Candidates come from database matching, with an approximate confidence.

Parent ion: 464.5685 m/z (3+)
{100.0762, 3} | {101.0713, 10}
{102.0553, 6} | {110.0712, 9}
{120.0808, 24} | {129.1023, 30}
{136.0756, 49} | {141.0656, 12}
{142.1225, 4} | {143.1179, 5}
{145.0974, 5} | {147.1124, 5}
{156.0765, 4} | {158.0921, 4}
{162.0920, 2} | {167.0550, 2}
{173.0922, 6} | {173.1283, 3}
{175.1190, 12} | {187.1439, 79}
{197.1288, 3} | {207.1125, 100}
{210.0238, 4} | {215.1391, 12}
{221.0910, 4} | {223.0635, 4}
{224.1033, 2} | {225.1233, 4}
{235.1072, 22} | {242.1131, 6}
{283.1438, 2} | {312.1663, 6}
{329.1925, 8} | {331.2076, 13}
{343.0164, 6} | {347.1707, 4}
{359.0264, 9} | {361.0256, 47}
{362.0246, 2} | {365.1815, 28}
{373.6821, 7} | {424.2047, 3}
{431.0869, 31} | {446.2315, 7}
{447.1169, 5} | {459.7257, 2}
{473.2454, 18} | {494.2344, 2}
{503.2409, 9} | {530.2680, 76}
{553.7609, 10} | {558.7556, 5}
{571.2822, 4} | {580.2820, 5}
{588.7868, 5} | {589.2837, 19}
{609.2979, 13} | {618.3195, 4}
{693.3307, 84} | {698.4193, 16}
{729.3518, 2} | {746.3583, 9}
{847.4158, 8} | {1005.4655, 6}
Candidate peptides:
- TIATSATHYN(+0.98)GVR: 99%
Modified residues: deamidation on N10
Calculated mass: 1390.6841 Da
Mass error: -0.3 ppm
Bond coverage: 10 of 12
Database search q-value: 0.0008
Neutral mass: 1390.684 Da
Stretches of unproven order: T1-I2, G11-V12
Interpreted peaks:
- 175.1190: y1 +R
- 331.2076: y3 +GV
- 446.2315: y4 +N(+0.98)
- 609.2979: y5 +Y
- 746.3583: y6 +H
- 373.6821: y6 2+
- 424.2047: y7 2+ +T
- 459.7257: y8 2+ +A
- 1005.4655: y9 +S
- 503.2409: y9 2+
- 553.7609: y10 2+ +T
- 589.2837: y11 2+ +A
- 215.1391: b2 +TI
- 158.0921: y1-NH3
- 494.2344: y9-H2O 2+
- 580.2820: y11-H2O 2+
- 197.1288: b2-H2O
- 187.1439: a2
- 110.0712: H immonium
- 136.0756: Y immonium

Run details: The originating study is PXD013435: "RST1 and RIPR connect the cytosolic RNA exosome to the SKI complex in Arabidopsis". Sample species: Arabidopsis thaliana. Experimental condition: strain: Col-0; material: flower buds. The proteins were cleaved with trypsin. For these measurements the instrument was Q Exactive.